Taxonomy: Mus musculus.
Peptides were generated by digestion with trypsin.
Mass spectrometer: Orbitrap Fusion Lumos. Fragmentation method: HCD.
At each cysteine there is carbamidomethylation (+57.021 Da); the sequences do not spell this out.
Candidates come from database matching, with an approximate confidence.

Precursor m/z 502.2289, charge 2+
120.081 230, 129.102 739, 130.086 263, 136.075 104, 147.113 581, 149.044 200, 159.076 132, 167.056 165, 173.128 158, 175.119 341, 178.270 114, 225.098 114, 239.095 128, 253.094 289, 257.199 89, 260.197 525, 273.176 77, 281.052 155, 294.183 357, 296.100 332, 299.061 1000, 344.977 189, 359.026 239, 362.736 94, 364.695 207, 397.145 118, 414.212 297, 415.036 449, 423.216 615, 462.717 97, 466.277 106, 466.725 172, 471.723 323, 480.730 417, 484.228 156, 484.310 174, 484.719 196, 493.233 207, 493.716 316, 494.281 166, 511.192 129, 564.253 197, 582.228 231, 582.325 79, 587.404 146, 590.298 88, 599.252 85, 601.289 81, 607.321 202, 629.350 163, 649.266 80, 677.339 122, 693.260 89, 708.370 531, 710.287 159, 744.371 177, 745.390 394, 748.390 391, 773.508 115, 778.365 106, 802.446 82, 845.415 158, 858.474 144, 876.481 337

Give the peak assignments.
y1 +K = 147.113, y2 +F = 294.183, y5 +NAQ = 607.321, y6 +T = 708.370, y7++ +H = 423.216, b2 +[+43.0058]-DH = 296.100, b3 +T = 397.145, b4 +N = 511.192, b5 +A = 582.228, b6 +Q = 710.287, y1-H2O = 129.102, y1-NH3 = 130.086, y5-NH3 = 590.298, y7-H2O++ = 414.212, b6-NH3 = 693.260, parent-H2O++ = 493.233, parent-NH3++ = 493.716, imm. F = 120.081

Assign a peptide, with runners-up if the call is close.
* [+43.0058]-DHTNAQFK (85%)

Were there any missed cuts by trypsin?
No.

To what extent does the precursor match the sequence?
Calc. m/z 502.2332, error -8.6 ppm.

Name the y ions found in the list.
y1, y2, y5, y6 and y7.

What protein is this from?
NADH dehydrogenase [ubiquinone] iron-sulfur protein 3, mitochondrial (Ndufs3, Q9DCT2), residues 101 to 108.